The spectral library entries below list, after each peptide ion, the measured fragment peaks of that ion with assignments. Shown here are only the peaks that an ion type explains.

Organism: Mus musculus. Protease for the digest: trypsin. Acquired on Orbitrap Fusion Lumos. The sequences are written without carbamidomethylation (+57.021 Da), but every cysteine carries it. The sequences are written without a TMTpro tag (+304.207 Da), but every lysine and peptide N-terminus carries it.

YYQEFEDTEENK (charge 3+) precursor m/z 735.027
120.080,"829" immonium F; 136.075,"311" immonium Y; 305.214,"902" cleaved tag; 440.282,"158" a1; 451.319,"973" y1;
468.277,"863" b1; 548.336,"92" y2-NH3; 565.362,"465" y2; 631.340,"604" b2; 694.403,"303" y3;
731.406,"211" a3; 759.398,"630" b3; 823.447,"83" y4; 860.448,"206" a4; 888.441,"1000" b4;
1035.511,"297" b5; 1164.547,"65" b6
Certainty: almost certain

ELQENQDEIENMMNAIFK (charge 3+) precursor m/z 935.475
120.080,"346" immonium F; 157.133,"47" internal AI-CO; 158.092,"37" internal NA-CO; 185.128,"40" internal AI; 186.087,"87" internal NA;
215.138,"99" internal EI-CO; 225.122,"40" internal EI-H2O; 226.081,"95" internal EN-H2O; 243.108,"52" internal NQ; 243.133,"237" internal EI;
244.092,"165" internal EN; 245.076,"90" internal DE; 246.090,"106" internal NM; 305.213,"277" cleaved tag; 317.127,"87" internal MNA;
355.124,"65" internal QDE-H2O; 358.135,"55" internal NQD; 373.134,"39" internal QDE; 375.132,"41" internal ENM; 377.130,"60" internal NMM;
406.261,"86" a1; 434.255,"587" b1; 451.319,"902" y1; 487.177,"57" internal ENQD; 519.344,"82" a2;
529.329,"42" b2-H2O; 547.340,"428" b2; 598.387,"1000" y2; 647.403,"59" a3; 675.398,"624" b3;
711.470,"300" y3; 776.444,"41" a4; 782.506,"136" y4; 804.441,"476" b4; 896.550,"132" y5;
918.481,"272" b5; 929.466,"860" precursor-H2O^3; 1027.593,"82" y6; 1046.540,"427" b6; 1144.542,"213" b7-NH3;
1161.567,"354" b7; 1273.584,"167" b8-NH3; 1290.609,"531" b8; 1403.693,"94" b9; 1532.733,"82" b10;
1777.815,"100" b12
Certainty: almost certain

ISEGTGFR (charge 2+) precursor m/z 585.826
112.087,"174" immonium R-NH3; 120.080,"615" immonium F; 158.092,"497" y1-NH3; 175.119,"1000" y1; 305.160,"178" y2-NH3;
305.214,"238" cleaved tag; 362.181,"185" y3-NH3; 390.302,"171" a1; 418.299,"238" b1; 463.229,"171" y4-NH3;
480.256,"132" y4; 505.328,"276" b2; 537.277,"743" y5; 691.394,"180" b4; 849.458,"187" b6
Certainty: almost certain

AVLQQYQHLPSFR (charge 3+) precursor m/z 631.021
110.071,"599" immonium H; 120.080,"468" immonium F; 136.075,"635" immonium Y; 158.092,"144" y1-NH3; 175.119,"732" y1;
305.214,"562" cleaved tag; 376.251,"416" b1; 447.324,"86" a2; 475.319,"1000" b2; 489.245,"162" y4-NH3;
506.271,"896" y4; 588.403,"610" b3; 619.355,"383" y5; 716.461,"417" b4; 738.409,"119" y6-H2O;
756.413,"447" y6; 844.519,"242" b5; 884.472,"128" y7; 1007.581,"88" b6; 1135.640,"95" b7
Certainty: almost certain

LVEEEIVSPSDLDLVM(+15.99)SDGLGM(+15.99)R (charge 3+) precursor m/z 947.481
158.092,"30" y1-NH3; 175.118,"151" y1; 181.579,"78" y3-NH3^2; 238.118,"31" y4-NH3^2; 282.108,"49" internal PSD-H2O;
300.118,"165" internal PSD; 305.213,"130" cleaved tag; 315.177,"40" y3-CH4SO; 322.154,"26" y2; 379.176,"38" y3;
390.303,"79" a1; 413.201,"31" internal PSDL; 418.298,"321" b1; 485.282,"250" y5-CH4SO; 517.366,"235" b2;
528.229,"120" internal PSDLD; 549.280,"84" y5; 618.414,"26" a3; 646.408,"281" b3; 687.341,"90" y7-CH4SO;
747.453,"53" a4; 751.336,"38" y7; 775.450,"380" b4; 834.376,"114" y8-CH4SO; 876.497,"135" a5;
898.374,"56" y8; 904.492,"1000" b5; 933.444,"64" y9-CH4SO; 989.581,"29" a6; 997.436,"58" y9;
1017.575,"343" b6; 1046.525,"51" y10-CH4SO; 1116.643,"178" b7; 1161.550,"50" y11-CH4SO; 1185.667,"33" b8-H2O;
1203.676,"53" b8
Certainty: almost certain